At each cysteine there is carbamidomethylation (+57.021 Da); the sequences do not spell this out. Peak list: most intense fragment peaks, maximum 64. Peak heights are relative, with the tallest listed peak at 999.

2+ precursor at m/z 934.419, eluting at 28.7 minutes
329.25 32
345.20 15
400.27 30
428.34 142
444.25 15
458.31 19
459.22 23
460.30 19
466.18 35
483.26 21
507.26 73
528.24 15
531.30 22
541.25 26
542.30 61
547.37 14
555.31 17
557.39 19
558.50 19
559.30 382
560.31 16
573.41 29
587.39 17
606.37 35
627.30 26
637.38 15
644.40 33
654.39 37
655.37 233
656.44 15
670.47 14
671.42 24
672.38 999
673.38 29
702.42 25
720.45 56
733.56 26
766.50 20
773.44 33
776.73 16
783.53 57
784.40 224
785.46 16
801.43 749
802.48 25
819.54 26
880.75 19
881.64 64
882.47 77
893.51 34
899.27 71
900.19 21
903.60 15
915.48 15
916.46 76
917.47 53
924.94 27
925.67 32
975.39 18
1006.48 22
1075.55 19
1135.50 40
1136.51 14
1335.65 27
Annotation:
  428.34 y4-H2O
  559.30 y10-H2O++
  893.51 y8
  925.67 precursor-H2O++
  1006.48 y9
  1335.65 y12
Peptide matches:
1. GQFEAAEEICGETLADK (prob. 90%)
Mods: only the fixed ones
Formula: C78H122N20O31S
Theoretical neutral mass: 1866.8306 Da
Residues the ladder does not order: G1-A5, A6-E8, C10-K17

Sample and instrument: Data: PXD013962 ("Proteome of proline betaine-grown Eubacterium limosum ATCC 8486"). Sample origin: Eubacterium limosum. Sample details: strain: ATCC 8486; material: cells; medium: defined medium with 50 mM proline betaine; treatment: growth substrate proline betaine. The digestion used trypsin. Instrument of acquisition: Orbitrap Fusion. Fragment masses are of low resolution, good to about 0.5 m/z.